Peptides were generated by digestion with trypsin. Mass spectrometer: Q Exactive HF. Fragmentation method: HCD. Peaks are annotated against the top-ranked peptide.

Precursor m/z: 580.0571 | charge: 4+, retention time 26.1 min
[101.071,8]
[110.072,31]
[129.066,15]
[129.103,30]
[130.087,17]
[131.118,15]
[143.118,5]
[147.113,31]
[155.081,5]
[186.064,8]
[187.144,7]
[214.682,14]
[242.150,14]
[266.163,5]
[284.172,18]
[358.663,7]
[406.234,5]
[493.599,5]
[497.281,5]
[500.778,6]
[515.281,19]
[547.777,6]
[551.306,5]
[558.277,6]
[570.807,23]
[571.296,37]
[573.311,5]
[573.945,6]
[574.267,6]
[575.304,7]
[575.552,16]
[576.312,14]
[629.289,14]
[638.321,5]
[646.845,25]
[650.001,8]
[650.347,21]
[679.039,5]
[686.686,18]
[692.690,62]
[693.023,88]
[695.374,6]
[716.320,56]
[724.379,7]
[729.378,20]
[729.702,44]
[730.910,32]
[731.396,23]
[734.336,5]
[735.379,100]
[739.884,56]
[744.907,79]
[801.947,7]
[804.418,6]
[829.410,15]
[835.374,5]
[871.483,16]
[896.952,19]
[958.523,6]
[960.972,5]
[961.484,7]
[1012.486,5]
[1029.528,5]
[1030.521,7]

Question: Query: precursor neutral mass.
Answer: Neutral mass = 4 × (m/z − 1.00728) = 2316.199 Da.

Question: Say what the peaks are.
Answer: 147.113 (y1 +K), 284.172 (y2 +H), 629.289 (y5 +SEE), 716.320 (y6 +S), 358.663 (y6^2), 829.410 (y7 +I), 739.884 (y13^2), 493.599 (y13^3), 650.001 (y18^3), 692.690 (y19^3 +Q), 735.379 (y20^3 +Q), 242.150 (b2 +IQ), 646.845 (b12^2), 695.374 (b13^2 +P), 744.907 (b14^2 +V), 724.379 (b20^3), 129.103 (y1-H2O), 130.087 (y1-NH3), 266.163 (y2-H2O), 1029.528 (y19-H2O^2), 573.311 (b11-H2O^2), 575.552 (precursor-H2O^4), 129.066 (int. GA), 101.071 (imm. Q), 110.072 (imm. H), 693.023 (y19^3+i)

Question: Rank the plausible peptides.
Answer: IQQRGQGAPAREPVISSEEHK (very strong, 99%)

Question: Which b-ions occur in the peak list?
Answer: b2, b12, b13, b14 and b20.